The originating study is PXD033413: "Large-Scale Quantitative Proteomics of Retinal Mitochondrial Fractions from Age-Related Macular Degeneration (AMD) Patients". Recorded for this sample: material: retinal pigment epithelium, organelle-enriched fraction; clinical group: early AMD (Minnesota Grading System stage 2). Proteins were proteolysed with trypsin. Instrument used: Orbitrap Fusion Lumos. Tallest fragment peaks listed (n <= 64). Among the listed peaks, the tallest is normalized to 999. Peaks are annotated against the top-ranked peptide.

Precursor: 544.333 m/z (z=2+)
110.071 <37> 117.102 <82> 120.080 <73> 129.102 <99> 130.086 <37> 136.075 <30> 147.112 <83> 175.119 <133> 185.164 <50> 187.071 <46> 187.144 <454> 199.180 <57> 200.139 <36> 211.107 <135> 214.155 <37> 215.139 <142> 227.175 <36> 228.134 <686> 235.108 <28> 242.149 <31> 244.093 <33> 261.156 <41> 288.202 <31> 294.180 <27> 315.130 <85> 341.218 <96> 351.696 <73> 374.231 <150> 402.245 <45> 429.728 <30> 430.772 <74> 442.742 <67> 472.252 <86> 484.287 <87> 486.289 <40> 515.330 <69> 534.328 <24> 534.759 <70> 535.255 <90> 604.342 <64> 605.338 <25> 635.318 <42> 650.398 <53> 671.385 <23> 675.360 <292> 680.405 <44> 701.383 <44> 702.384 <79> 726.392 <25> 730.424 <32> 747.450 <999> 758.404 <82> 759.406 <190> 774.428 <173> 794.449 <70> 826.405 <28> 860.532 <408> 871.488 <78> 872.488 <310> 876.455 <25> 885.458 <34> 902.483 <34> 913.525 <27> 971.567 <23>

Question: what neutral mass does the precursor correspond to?
1086.651 Da = 2 × (m/z − 1.00728).

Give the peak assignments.
175.119 (y1), 650.398 (y5), 747.450 (y6), 374.231 (y6(2+)), 860.532 (y7), 430.772 (y7(2+)), 228.134 (b2), 341.218 (b3), 730.424 (y6-NH3), 971.567 (y8-NH3), 486.289 (y8-NH3(2+)), 211.107 (b2-NH3), 200.139 (a2), 214.155 (internal QL-CO), 235.108 (internal AY), 242.149 (internal QL), 136.075 (immonium Y)

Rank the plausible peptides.
VQLPAYLKR (almost certain)
Likely co-fragmented peptide: ADQVC[Carbamidomethyl]INLR (2+, m/z 544.78): 187.071 (b2), 288.202 (y2), 315.130 (b3), 402.245 (y3), 515.330 (y4), 675.360 (y5), 774.428 (y6), 902.483 (y7)